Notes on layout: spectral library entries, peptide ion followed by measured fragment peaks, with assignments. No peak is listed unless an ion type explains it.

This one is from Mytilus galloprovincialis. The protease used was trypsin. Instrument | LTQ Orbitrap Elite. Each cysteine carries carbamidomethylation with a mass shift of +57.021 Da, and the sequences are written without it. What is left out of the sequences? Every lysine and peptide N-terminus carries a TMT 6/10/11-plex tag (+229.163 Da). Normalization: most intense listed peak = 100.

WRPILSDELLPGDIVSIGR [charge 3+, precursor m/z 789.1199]
175.119 4 y_1
230.170 14 intact tag
270.108 13 internal-PGD
383.193 7 internal-LPGD
432.255 6 y_4
531.322 4 y_5
549.317 4 b_7²⁺
555.323 4 b_2-NH3
644.407 21 y_6
765.458 5 b_4-NH3
816.456 26 y_8
896.484 5 y_9-NH3
913.507 100 y_9
1026.585 8 y_10
1097.626 20 b_7
1139.672 5 y_11
1198.668 8 a_8
1226.667 48 b_8
1268.718 10 y_12
1311.757 22 a_9
1339.745 10 b_9
1452.832 7 b_10
How sure: secure, 99%

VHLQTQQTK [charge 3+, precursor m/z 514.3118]
101.071 22 immonium Q
110.071 20 immonium H
202.118 3 internal-QT-CO
212.103 7 internal-QT-H2O
230.114 2 internal-QT
230.170 41 intact tag
242.150 2 internal-LQ
301.244 10 a_1
329.238 35 b_1
376.276 30 y_1
438.303 13 a_2
459.311 2 y_2-H2O
466.297 100 b_2
477.323 31 y_2
551.386 5 a_3
579.382 37 b_3
587.371 3 y_3-H2O
588.354 13 y_3-NH3
605.383 27 y_3
679.445 3 a_4
707.441 11 b_4
716.413 18 y_4-NH3
733.441 8 y_4
790.476 3 b_5-H2O
834.485 9 y_5
How sure: secure, 99%

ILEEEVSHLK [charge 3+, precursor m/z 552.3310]
102.054 18 immonium E
110.071 62 immonium H
197.104 5 internal-SH-CO
225.099 12 internal-SH
230.171 27 intact tag
243.134 2 internal-LE
315.259 4 a_1
343.254 16 b_1
376.276 48 y_1
456.337 15 b_2
489.360 70 y_2
557.387 6 a_3
585.382 37 b_3
626.419 23 y_3
686.429 9 a_4
713.453 21 y_4
714.423 56 b_4
815.471 33 a_5
843.466 100 b_5
942.535 22 b_6
1011.551 9 b_7-H2O
1029.565 26 b_7
How sure: secure, 99%